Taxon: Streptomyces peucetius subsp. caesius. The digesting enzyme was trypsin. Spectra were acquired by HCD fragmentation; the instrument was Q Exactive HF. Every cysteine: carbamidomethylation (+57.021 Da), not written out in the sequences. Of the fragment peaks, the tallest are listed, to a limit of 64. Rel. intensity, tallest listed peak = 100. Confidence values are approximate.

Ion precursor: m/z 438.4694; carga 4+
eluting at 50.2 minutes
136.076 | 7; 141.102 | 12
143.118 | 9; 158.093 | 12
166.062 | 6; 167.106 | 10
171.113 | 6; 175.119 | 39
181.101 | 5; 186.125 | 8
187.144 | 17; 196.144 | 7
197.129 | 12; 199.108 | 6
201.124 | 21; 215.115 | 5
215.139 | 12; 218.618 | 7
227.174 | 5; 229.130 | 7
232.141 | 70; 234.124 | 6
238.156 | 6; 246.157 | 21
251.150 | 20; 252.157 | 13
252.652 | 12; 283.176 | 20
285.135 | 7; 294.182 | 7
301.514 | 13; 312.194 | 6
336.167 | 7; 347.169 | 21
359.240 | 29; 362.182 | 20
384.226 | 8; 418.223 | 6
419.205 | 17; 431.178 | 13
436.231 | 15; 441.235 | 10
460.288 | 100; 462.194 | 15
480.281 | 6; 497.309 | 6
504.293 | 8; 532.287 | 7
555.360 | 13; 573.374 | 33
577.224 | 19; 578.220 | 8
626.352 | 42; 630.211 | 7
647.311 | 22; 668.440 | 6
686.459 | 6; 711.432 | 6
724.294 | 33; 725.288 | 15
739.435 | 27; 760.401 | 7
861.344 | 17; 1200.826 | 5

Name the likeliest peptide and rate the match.
QIHGIDLLHFDDDGR (99%)

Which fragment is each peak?
232.14 is y2 | 175.12 is y1 | 724.29 is y6 | 647.31 is b6-NH3 | 347.17 is y3 | 362.18 is b3-NH3 | 577.22 is y5 | 419.21 is b4-NH3 | 861.34 is y7 | 462.19 is y4 | 436.23 is b4 | 431.18 is y7++ | 158.09 is y1-NH3 | 532.29 is b5-NH3 | 218.62 is b4++ | 760.40 is b7-NH3 | 418.22 is b4-H2O | 181.10 is b3-H2O++ | 215.12 is y2-NH3